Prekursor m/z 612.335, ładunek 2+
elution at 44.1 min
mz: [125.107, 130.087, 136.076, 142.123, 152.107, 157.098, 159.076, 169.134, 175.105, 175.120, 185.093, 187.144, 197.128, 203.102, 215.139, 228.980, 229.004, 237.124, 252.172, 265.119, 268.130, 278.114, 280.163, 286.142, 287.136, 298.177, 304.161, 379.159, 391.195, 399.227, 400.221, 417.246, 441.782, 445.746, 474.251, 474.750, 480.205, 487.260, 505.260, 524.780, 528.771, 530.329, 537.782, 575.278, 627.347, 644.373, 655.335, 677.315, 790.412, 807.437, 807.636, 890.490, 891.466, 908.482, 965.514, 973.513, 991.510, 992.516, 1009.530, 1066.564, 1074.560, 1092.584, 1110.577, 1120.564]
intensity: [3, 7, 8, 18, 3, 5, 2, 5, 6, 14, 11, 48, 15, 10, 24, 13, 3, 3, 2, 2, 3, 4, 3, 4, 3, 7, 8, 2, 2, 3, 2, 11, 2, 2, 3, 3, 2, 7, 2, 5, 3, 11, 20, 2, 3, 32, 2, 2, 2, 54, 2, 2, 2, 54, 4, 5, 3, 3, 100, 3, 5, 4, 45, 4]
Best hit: ITTTYNLLER 99%
Formula: C54H90N14O18; Matched intensity: 68%; Residues the ladder does not order: T4-Y5
Interpreted peaks:
* 136.08 = imm(Y)
* 175.11 = int. TT-CO
* 175.12 = y1+
* 185.09 = int. TT-H2O
* 187.14 = a2+
* 197.13 = b2-H2O+
* 203.10 = int. TT
* 215.14 = b2+
* 237.12 = int. TY-CO
* 265.12 = int. TY
* 278.11 = int. YN
* 287.14 = y2-NH3+
* 298.18 = b3-H2O+
* 304.16 = y2+
* 379.16 = int. TYN
* 391.20 = int. YNL
* 399.23 = b4-H2O+
* 400.22 = y3-NH3+
* 417.25 = y3+
* 445.75 = y7-H2O++
* 480.21 = int. TTYN
* 530.33 = y4+
* 627.35 = y5-NH3+
* 644.37 = y5+
* 677.32 = b6-NH3+
* 891.47 = y7-NH3+
* 908.48 = y7+
* 991.51 = y8-H2O+
* 992.52 = y8-H2O+ M+1
* 1009.53 = y8+
* 1110.58 = y9+

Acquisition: The sample: organism: Metallosphaera javensis; material: whole cells; treatment: none (host monoculture). Protease: trypsin. Measured on Orbitrap Exploris 480 (HCD).